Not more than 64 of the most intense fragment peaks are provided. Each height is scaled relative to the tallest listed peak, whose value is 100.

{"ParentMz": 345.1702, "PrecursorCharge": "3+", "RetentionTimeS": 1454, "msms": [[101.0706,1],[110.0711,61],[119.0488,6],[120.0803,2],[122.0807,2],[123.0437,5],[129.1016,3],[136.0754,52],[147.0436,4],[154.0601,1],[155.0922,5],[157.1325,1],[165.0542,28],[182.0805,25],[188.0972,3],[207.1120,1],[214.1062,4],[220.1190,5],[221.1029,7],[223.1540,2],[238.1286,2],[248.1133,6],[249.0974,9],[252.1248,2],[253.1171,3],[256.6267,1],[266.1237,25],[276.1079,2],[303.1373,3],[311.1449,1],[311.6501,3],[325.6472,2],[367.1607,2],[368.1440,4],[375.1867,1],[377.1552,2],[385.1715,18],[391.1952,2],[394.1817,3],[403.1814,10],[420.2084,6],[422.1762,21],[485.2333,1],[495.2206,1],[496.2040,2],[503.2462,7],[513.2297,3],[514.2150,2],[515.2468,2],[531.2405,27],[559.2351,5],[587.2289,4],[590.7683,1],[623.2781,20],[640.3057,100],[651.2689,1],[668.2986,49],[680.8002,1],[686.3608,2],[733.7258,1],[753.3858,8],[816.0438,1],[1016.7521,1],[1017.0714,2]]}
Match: HQHQHLAY
Certainty: 0.99
PTMs: none | Elemental formula: C46H64N16O12 | Theoretical neutral mass: 1032.4890 Da | Error: -0.2 ppm | Bond coverage: 6 of 7 | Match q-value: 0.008 | Order taken from the database: H1-Q2
Ion assignments: [(182.0805, "y1"), (253.1171, "y2"), (266.1237, "b2"), (403.1814, "b3"), (531.2405, "b4"), (668.2986, "b5"), (391.1952, "b6^2+"), (248.1133, "b2-H2O"), (249.0974, "b2-NH3"), (385.1715, "b3-H2O"), (513.2297, "b4-H2O"), (514.2150, "b4-NH3"), (651.2689, "b5-NH3"), (325.6472, "b5-H2O^2+"), (238.1286, "a2"), (375.1867, "a3"), (503.2462, "a4"), (640.3057, "a5"), (394.1817, "int QHQ"), (101.0706, "immonium Q"), (110.0711, "immonium H"), (136.0754, "immonium Y")]

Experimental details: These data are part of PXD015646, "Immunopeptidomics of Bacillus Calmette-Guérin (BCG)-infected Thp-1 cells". The peptides were not produced by a protease digestion step. What were the spectra measured on? Orbitrap Fusion Lumos.